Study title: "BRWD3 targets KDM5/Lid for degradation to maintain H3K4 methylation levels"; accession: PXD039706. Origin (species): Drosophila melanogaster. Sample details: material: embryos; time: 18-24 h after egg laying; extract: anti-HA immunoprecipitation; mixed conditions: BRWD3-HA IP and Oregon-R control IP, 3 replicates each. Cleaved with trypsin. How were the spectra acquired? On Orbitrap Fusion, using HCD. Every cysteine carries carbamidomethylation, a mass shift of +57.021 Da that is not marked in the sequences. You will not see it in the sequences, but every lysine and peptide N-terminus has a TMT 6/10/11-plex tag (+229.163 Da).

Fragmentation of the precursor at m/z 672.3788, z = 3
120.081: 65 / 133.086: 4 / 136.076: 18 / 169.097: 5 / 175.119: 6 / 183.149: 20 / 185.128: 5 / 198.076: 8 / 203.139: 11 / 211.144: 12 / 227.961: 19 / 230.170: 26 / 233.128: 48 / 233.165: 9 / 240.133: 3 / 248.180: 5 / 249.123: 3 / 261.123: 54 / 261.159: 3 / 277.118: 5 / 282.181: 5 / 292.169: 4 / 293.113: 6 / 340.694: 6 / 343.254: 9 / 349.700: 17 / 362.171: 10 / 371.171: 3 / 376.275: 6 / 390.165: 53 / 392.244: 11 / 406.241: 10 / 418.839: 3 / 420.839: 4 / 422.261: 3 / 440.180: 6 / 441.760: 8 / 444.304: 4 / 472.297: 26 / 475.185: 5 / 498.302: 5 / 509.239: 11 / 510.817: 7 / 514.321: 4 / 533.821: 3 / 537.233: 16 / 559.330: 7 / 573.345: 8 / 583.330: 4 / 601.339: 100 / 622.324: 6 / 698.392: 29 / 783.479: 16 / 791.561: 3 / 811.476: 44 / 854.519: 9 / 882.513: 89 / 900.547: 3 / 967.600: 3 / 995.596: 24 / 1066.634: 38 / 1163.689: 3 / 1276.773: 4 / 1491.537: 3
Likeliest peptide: LEEPIALAPIPYEFIA
Estimated confidence: confident, 99%
Modified residues: only the fixed ones; Monoisotopic mass: 2014.1230 Da; Error: -4.2 ppm; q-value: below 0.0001; Protein: Large ribosomal subunit protein eL21 (RpL21, Q9V9M7); Protein positions: 144-159
Annotated peaks: 601.339 = b3 | 882.513 = b6 | 120.081 = Imm-F | 261.123 = PY internal | 390.165 = PYE internal | 233.128 = PY-CO internal | 811.476 = b5 | 1066.634 = b8 | 698.392 = b4 | 230.170 = whole tag | 472.297 = b2 | 995.596 = b7 | 183.149 = PI-CO internal | 136.076 = Imm-Y | 783.479 = a5 | 537.233 = PYEF internal | 211.144 = PI internal | 203.139 = y2 | 233.165 = FI-CO internal | 343.254 = b1 | 854.519 = a6 | 573.345 = a3 | 293.113 = YE internal | 440.180 = YEF internal | 169.097 = AP internal | 282.181 = PIA internal | 277.118 = EF internal | 185.128 = y2-H2O | 1276.773 = b10 | 583.330 = b3-H2O | 444.304 = a2 | 967.600 = a7 | 249.123 = EF-CO internal | 261.159 = FI internal | 1163.689 = b9